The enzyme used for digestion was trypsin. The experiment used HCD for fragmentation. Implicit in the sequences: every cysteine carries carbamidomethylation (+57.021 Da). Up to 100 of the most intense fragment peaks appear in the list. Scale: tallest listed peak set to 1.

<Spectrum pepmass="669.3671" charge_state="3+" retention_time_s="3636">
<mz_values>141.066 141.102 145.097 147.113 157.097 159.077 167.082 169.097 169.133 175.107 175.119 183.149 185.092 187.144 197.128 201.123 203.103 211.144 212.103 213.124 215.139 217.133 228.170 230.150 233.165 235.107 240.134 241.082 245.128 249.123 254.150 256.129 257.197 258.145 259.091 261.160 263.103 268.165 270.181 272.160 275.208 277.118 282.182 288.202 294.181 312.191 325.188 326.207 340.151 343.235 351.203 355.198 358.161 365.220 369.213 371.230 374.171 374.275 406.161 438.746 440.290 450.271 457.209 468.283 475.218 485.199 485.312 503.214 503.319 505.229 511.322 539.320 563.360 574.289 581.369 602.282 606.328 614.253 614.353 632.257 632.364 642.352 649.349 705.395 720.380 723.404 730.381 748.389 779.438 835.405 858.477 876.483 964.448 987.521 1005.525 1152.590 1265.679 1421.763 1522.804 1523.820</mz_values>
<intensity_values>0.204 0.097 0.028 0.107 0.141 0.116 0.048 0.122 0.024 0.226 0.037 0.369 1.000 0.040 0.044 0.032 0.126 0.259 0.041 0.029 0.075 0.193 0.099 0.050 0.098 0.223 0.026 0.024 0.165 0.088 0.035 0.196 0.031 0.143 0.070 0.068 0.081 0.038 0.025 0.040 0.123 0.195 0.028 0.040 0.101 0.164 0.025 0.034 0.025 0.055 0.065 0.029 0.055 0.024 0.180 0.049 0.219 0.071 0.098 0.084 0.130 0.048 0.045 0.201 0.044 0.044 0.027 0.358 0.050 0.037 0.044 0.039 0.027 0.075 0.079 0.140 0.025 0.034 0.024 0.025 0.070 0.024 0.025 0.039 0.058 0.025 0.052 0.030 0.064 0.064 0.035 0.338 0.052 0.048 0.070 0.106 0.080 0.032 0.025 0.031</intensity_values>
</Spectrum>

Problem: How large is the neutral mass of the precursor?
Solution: 2005.079 Da, i.e. (m/z − 1.00728) × 3.

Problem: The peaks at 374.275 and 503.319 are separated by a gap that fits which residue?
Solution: It works out to 129.044, which fits glutamate (E) (residue mass 129.043).

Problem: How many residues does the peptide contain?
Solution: It contains 18 residues.

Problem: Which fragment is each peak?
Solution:
147.113 → y1 +K
275.208 → y2 +K
374.275 → y3 +V
503.319 → y4 +E
632.364 → y5 +E
779.438 → y6 +F
876.483 → y7 +P
438.746 → y7^2+
1005.525 → y8 +E
1152.590 → y9 +F
1265.679 → y10 +I
1421.763 → y12 +GV
1522.804 → y13 +T
203.103 → b2 +TT
642.352 → b7
257.197 → y2-H2O
485.312 → y4-H2O
614.353 → y5-H2O
858.477 → y7-H2O
987.521 → y8-H2O
185.092 → b2-H2O
256.129 → b3-H2O
723.404 → b8-H2O
175.107 → a2
240.134 → TGV-H2O internal
254.150 → LTG-H2O internal
258.145 → TGV internal
270.181 → GVI internal
272.160 → LTG internal
282.182 → APL internal
294.181 → PLT-H2O internal
312.191 → PLT internal
340.151 → EEV-H2O internal
358.161 → EEV internal
369.213 → PLTG internal
371.230 → LTGV internal
374.171 → FEP internal
406.161 → FEE internal
468.283 → PLTGV internal
503.214 → EPFE internal
505.229 → FEEV internal
581.369 → PLTGVI internal
602.282 → PFEEV internal
730.381 → PFEEVK internal
1523.820 → y13 iso1

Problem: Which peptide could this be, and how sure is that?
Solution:
1. TTAPLTGVIFEPFEEVKK (very high)

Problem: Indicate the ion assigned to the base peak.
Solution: m/z 185.092 is b2-H2O: the first 2 residues (TT), charge 1+ after loss of water.

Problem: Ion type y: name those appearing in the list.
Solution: y1, y2, y3, y4, y5, y6, y7, y8, y9, y10, y12 and y13.

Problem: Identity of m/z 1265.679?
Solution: Assignment for m/z 1265.679: y10, i.e. the last 10 residues (IFEPFEEVKK), charge 1+.

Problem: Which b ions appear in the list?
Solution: b2 and b7.